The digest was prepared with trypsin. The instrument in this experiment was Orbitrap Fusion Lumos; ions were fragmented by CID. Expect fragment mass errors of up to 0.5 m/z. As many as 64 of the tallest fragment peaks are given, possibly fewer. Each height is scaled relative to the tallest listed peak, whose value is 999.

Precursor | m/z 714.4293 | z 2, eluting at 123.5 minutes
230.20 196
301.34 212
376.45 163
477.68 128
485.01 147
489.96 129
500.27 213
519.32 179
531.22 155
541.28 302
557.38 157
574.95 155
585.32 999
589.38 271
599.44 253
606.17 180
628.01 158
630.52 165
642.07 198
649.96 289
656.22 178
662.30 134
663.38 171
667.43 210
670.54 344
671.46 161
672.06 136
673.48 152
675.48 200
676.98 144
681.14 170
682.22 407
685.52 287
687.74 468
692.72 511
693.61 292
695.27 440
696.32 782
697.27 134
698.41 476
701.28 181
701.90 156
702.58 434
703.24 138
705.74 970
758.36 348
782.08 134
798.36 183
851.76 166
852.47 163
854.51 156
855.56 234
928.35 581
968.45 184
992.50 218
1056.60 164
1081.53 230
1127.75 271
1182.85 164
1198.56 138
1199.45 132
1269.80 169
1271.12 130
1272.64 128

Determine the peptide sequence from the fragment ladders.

The neutral mass is 1426.844 Da for the 2+ precursor at m/z 714.4293.

y ions: C-terminus first, starting mass water plus a proton (19.018):
y 630.52: +611.50 = a stretch of undetermined residues
y 701.28: +70.76 = A
y 758.36: +57.08 = G
y 928.35: +169.99 = a gap that fits A + V, or G + L/I (order open)
y 1056.60: +128.25 = Q
y 1127.75: +71.15 = A
Remaining mass between the last y ion and MH+: 300.10 = A with the terminal +229.16

b ladder (N-terminus first), start = proton (1.007):
b1 301.34: +300.33 = A with the terminal +229.16
b3 500.27: +198.93 = a gap that fits A + Q (order open)
b4 557.38: +57.11 = G
b5 670.54: +113.16 = L/I
b 798.36: +127.82 = a gap that fits Q, or A + G (order open)
b 855.56: +57.20 = G
b 968.45: +112.89 = L/I
b 1081.53: +113.08 = L/I
b 1182.85: +101.32 = T
Step from the last b ion to MH+ less water: 226.99 = a gap that fits A + R, or L/I + N, or Q + V (order open)

So far the sequence reads (+229.16)-AAQGLGAGLLT<gap 226.99>, with masses in place of the unread parts. L = Leu or Ile.

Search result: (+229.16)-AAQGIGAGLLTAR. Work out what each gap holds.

- AR: calculated 227.138, observed 226.99
Its calculated mass is 1426.846 Da, and the precursor gives 1426.844.

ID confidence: firm
Identified fragments:
y6	630.52
y7	701.28
y8	758.36
y10	928.35
y11	1056.60
y12	1127.75
b1	301.34
b3	500.27
b4	557.38
b5	670.54
b7	798.36
b8	855.56
b9	968.45
b10	1081.53
b11	1182.85
y9-NH3	854.51
parent-H2O^2	705.74
b5 M+1	671.46